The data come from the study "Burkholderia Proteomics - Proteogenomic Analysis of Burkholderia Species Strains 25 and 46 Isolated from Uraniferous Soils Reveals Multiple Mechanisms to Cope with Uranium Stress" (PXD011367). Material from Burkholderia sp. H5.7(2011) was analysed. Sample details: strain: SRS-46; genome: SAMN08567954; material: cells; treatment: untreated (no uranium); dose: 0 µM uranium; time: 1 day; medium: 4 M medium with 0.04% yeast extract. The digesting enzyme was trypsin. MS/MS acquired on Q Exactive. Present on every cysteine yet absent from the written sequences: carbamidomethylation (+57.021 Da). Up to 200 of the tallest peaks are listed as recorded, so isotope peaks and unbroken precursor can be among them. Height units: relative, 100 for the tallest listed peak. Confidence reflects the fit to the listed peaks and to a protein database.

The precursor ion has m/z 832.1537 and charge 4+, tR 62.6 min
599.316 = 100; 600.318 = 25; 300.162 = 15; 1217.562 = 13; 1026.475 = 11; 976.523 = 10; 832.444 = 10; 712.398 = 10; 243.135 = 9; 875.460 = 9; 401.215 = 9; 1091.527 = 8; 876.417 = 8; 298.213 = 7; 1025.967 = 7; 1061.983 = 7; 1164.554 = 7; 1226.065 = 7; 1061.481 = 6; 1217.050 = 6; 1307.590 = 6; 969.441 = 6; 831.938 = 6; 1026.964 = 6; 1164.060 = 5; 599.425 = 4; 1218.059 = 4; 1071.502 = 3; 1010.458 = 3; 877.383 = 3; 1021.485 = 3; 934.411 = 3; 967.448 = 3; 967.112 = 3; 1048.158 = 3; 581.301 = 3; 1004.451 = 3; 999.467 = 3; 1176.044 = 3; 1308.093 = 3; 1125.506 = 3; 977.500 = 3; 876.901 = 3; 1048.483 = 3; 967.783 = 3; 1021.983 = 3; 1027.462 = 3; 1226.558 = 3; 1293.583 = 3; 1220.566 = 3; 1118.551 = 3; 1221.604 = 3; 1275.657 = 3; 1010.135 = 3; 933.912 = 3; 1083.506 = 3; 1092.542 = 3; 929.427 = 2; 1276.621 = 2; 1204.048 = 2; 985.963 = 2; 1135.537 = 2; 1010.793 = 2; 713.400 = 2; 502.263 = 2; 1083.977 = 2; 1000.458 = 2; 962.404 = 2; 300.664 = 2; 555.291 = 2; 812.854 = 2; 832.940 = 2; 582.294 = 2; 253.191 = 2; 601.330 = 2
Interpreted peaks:
int(LE) 243.14
b3 298.21
y5++ 300.16
y5++ M+1 300.66
y3 401.22
y4 502.26
b6-H2O 581.30
y5-NH3 582.29
y5 599.32
y5 M+1 600.32
y6 712.40
y6 M+1 713.40
y7 875.46
y16++ 929.43
y8 976.52
y17++ 985.96
y18++ 1021.49
y18++ M+1 1021.98
y9 1091.53
y20++ 1135.54
y21++ 1164.06
y21++ M+1 1164.55
y11 1275.66
Best match: LALEGDTGELGEVAIMNLADALDTYIPTPER with a calcium ion in place of two protons (+37.947 Da) (unlocalised)
Match confidence: 40%